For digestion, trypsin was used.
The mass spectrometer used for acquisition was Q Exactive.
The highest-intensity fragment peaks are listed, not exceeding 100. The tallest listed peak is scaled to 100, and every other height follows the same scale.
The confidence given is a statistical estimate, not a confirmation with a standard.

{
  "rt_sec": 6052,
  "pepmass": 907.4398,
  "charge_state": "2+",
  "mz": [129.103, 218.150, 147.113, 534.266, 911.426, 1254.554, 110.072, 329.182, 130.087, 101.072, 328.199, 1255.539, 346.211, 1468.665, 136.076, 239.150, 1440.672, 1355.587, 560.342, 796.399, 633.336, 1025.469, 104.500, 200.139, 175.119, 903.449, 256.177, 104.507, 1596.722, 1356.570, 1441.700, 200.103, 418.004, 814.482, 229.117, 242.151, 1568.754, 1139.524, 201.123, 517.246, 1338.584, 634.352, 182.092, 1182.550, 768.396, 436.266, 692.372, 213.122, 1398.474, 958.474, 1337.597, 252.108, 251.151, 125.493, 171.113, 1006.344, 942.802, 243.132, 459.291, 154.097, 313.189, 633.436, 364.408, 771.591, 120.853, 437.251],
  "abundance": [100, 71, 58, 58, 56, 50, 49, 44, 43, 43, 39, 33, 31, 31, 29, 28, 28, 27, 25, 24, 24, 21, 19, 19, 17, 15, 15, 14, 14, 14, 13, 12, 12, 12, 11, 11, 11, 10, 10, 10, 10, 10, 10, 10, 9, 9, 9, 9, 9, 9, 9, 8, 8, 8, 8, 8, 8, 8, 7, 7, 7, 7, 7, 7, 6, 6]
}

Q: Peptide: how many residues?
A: It contains 15 residues.

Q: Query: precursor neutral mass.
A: Evaluating 2 × (m/z − 1.00728) gives 1812.865 Da.

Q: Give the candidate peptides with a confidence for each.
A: VRYDVYDNNDTLQAK
Probability: 0.99

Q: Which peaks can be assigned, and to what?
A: 101.07 immonium Q, 129.10 y1-H2O+, 130.09 y1-NH3+, 136.08 immonium Y, 147.11 y1+, 200.10 internal-QA, 200.14 y2-H2O+, 201.12 y2-NH3+, 218.15 y2+, 239.15 b2-NH3+, 242.15 internal-LQ, 256.18 b2+, 313.19 internal-LQA, 328.20 y3-H2O+, 329.18 y3-NH3+, 346.21 y3+, 459.29 y4+, 517.25 b4-NH3+, 534.27 b4+, 560.34 y5+, 633.34 b5+, 796.40 b6+, 903.45 y8+, 911.43 b7+, 1025.47 b8+, 1139.52 b9+, 1254.55 b10+, 1355.59 b11+, 1440.67 a12+, 1468.67 b12+, 1596.72 b13+